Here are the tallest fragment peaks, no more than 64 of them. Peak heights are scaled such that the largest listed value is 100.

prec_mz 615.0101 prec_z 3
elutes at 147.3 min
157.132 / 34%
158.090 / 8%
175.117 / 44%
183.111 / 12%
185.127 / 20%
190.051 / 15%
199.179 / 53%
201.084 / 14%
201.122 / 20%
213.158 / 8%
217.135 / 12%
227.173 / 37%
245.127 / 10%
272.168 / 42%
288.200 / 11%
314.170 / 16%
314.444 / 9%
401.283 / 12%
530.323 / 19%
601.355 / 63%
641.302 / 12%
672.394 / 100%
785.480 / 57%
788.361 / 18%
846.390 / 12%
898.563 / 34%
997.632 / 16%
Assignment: EVGDGTTSVVILAAELLR [90%]
Modifications: none | Chemical formula: C80H139N21O28 | Bonds covered: 9 of 17 | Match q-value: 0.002 | Measured neutral mass: 1842.008 Da | Order taken from the database: E1-V9
Annotated peaks: 157.132 = internal LA-28, 158.090 = y1-17, 175.117 = y1, 185.127 = internal LA, 199.179 = internal IL-28, 201.084 = internal AE, 201.122 = a2, 213.158 = internal VI, 227.173 = internal IL, 288.200 = y2, 314.170 = internal AEL, 401.283 = y3, 530.323 = y4, 601.355 = y5, 672.394 = y6, 785.480 = y7, 898.563 = y8, 997.632 = y9

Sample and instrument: The peptides come from proteins digested with trypsin. Data acquired on Q Exactive.